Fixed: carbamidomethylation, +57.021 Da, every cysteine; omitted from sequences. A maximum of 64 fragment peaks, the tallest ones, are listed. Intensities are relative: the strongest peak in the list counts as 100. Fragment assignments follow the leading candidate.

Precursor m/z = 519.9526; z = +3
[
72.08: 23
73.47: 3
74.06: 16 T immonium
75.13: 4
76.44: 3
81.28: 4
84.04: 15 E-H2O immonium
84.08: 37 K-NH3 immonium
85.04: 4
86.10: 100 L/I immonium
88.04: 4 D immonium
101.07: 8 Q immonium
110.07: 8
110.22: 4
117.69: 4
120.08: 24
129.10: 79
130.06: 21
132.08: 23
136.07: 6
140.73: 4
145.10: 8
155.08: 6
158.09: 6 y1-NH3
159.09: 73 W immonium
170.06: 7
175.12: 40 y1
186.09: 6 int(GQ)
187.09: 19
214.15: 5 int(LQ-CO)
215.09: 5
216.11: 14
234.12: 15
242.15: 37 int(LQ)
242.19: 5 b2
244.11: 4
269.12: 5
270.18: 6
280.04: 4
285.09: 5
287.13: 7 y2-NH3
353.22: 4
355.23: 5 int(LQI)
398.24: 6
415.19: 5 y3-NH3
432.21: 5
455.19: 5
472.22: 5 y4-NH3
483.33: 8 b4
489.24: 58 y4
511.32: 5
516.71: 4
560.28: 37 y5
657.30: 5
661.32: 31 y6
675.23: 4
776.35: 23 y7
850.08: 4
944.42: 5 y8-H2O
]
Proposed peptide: IKLQIWDTAGQER
Confidence in the match: 0.70
Not ruled out: IKIQLWDTAGQER (prob. 0.15); IKLQLWDTAGQER (prob. 0.15)

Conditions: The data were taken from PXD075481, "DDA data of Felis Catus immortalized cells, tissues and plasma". Taxonomy: Felis catus. Sample conditions: material: brain tissue; health: healthy. The digestion used trypsin. Fragment spectra were generated by HCD and measured on Q Exactive HF.